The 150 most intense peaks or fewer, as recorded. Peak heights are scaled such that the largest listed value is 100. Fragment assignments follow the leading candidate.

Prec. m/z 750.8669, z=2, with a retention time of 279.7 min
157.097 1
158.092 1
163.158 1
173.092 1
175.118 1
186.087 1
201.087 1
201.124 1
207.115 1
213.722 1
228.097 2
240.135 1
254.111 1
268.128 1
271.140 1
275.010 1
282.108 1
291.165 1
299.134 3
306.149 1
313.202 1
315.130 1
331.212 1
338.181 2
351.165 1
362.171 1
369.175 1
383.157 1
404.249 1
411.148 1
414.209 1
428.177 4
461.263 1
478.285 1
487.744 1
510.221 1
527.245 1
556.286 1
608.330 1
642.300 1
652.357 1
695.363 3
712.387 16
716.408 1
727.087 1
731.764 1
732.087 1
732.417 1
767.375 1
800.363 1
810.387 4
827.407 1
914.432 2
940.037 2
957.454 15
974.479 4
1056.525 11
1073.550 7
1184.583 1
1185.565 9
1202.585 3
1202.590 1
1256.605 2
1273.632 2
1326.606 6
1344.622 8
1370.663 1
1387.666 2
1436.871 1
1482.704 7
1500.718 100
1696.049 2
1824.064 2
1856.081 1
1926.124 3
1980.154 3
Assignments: y1 +R (175.12), y3 +FR (478.29), y5 +SF (712.39), y6 +D (827.41), y6²⁺ (414.21), y7 +F (974.48), y7²⁺ (487.74), y8 +V (1073.55), y9 +E (1202.59), y10 +A (1273.63), y11 +N (1387.67), b2 +(ac)-AN (228.10), b3 +A (299.13), b4 +E (428.18), b5 +V (527.25), b11 (1326.61), y1-NH3 (158.09), y3-NH3 (461.26), y4-NH3 (608.33), y5-NH3 (695.36), y6-NH3 (810.39), y7-NH3 (957.45), y8-NH3 (1056.53), y9-H2O (1184.58), y9-NH3 (1185.57), y10-NH3 (1256.61), b3-NH3 (282.11), b4-NH3 (411.15), b5-NH3 (510.22), a3 (271.14), parent (1500.72), int AE-CO (173.09), int NA (186.09), int AE (201.09), int NAE (315.13), int VFD (362.17)
Possible sequences: {"(ac)-ANAEVFDSFFRR": "high"}
PTMs: acetylation on the N-terminus; Calculated mass: 1499.7157 Da; Intensity explained: 82%; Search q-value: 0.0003

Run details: Species of origin: Physcomitrium patens. The sample was digested using trypsin. Instrument: LTQ Orbitrap Velos.